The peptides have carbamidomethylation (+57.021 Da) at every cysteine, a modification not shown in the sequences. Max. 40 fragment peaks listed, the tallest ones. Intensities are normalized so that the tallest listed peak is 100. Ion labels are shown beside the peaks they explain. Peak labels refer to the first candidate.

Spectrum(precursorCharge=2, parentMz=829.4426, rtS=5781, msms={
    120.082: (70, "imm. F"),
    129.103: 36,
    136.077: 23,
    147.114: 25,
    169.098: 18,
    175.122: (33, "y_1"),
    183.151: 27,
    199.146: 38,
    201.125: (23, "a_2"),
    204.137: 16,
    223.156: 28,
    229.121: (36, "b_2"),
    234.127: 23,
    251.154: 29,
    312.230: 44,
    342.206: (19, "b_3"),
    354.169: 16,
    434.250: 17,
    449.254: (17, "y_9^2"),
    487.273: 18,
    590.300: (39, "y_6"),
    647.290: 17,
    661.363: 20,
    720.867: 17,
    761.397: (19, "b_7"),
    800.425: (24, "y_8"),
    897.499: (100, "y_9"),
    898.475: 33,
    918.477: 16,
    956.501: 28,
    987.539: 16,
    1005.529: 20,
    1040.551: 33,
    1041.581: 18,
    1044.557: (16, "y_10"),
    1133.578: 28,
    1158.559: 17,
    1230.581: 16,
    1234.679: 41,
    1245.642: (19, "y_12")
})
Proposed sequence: DLLASNFPPLPGSSSR - confident
Modifications: none; Molecular formula: C73H116N20O24; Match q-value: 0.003; Protein's organism: Homo sapiens; Precursor neutral mass: 1656.871 Da; Termini: one end was not made by the enzyme; Order taken from the database: D1-L2, S5-N6, P9-L10, P11-S15

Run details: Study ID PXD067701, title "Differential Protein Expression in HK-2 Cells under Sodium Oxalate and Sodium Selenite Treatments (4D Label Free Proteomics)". Sample from Homo sapiens. Experimental condition: strain: HK-2; material: cells. Proteins were cut into peptides with trypsin. Which instrument and fragmentation? Q Exactive and HCD.